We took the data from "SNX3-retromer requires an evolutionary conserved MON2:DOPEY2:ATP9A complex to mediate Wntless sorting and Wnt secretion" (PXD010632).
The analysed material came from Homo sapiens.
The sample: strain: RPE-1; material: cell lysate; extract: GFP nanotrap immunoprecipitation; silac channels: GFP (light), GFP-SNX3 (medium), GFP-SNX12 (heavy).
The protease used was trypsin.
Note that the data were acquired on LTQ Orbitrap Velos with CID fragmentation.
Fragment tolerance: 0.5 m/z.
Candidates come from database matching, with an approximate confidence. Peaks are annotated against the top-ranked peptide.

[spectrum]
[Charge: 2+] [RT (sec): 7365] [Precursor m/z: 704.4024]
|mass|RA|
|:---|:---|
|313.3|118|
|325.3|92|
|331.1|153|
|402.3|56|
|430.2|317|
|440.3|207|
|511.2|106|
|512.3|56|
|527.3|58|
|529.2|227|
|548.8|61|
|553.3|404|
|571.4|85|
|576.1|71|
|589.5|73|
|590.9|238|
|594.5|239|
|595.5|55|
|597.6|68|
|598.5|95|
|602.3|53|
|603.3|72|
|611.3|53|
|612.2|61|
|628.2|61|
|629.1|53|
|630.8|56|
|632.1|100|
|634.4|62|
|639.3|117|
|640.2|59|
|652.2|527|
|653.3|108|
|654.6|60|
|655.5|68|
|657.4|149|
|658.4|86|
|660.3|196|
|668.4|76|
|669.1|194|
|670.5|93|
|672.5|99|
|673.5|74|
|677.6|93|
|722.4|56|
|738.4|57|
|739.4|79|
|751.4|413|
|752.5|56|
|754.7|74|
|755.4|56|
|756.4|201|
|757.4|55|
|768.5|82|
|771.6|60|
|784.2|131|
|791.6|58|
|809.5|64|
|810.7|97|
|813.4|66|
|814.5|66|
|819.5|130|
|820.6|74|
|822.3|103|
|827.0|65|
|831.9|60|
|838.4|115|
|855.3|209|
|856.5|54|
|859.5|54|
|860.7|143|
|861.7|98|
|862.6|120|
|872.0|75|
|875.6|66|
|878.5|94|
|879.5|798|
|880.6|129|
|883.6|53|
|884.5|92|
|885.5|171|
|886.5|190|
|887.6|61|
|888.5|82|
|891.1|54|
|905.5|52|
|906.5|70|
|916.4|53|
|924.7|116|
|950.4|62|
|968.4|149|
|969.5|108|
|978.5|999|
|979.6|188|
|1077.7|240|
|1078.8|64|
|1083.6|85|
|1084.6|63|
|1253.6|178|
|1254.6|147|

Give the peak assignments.
y3 = 325.3, y5 = 553.3, y6 = 652.2, y7 = 751.4, y8 = 879.5, y9 = 978.5, y10 = 1077.7, y11 2+ = 603.3, b3 = 331.1, b4 = 430.2, b5 = 529.2, b6 = 657.4, b7 = 756.4, b8 = 855.3, b9 = 968.4, b10 = 1083.6, b12 = 1253.6, y6-H2O = 634.4, b5-H2O = 511.2, b6-H2O = 639.3, b7-H2O = 738.4, b7-NH3 = 739.4, b8-NH3 = 838.4, y4 or y8 2+ = 440.3, y6 M+1 = 653.3, y7 M+1 = 752.5, b7 M+1 = 757.4, b8 M+1 = 856.5, y8 M+1 = 880.6, b9 M+1 = 969.5, y9 M+1 = 979.6, y10 M+1 = 1078.8, b10 M+1 = 1084.6, b12 M+1 = 1254.6

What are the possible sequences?
DSQVVQVVLDGLK(+8.01) (prob. 0.99)

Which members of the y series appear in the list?
y3, y5, y6, y7, y8, y9, y10 and y11.

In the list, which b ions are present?
b3, b4, b5, b6, b7, b8, b9, b10 and b12.

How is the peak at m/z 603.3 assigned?
m/z 603.3 is identified as y11 2+, representing the last 11 residues (QVVQVVLDGLK), charge 2+.

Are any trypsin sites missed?
Missed cleavages: none.